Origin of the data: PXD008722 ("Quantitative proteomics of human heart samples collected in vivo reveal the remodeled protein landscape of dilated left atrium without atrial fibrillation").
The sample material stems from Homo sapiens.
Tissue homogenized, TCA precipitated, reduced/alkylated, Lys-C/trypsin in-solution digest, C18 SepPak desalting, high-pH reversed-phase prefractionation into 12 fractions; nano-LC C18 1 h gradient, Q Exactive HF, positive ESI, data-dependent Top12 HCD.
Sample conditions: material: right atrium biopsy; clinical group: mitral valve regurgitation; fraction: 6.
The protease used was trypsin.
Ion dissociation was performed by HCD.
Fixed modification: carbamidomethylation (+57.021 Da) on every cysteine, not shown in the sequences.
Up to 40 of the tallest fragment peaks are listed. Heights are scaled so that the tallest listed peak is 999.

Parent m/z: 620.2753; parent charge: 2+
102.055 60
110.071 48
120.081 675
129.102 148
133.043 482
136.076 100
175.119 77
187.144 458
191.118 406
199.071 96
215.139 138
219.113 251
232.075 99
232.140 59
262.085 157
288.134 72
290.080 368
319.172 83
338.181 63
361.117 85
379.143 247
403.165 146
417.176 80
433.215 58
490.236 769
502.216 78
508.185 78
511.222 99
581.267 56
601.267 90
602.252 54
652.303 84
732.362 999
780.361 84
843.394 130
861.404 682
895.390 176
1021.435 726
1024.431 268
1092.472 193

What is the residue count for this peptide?
A total of 11 residues.

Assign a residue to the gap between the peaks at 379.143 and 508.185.
They sit 129.042 apart, and that matches glutamate (E) (residue mass 129.043).

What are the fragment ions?
y1 at 175.119, y2 at 232.140, y3 at 319.172, y4 at 433.215, y5 at 490.236, y7 at 732.362, y8 at 861.404, y9 at 1021.435, y9++ at 511.222, y10 at 1092.472, b2 at 219.113, b3 at 379.143, b4 at 508.185, y6-H2O at 601.267, y6-NH3 at 602.252, y8-H2O at 843.394, y9-H2O++ at 502.216, a2 at 191.118, internal-AC at 232.075, internal-CE-CO at 262.085, internal-CE at 290.080, internal-ACE at 361.117, internal-CEL at 403.165, immonium E at 102.055, immonium F at 120.081, immonium C(cam) at 133.043

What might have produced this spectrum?
1. FACELEGNSGR	99%
Probable second peptide in the scan: TLEDQANEYR, charge 2, m/z 619.79; its peaks: b2 at 215.139, y2 at 338.181, y4 at 581.267, y5 at 652.303, y6 at 780.361, y7 at 895.390, y8 at 1024.431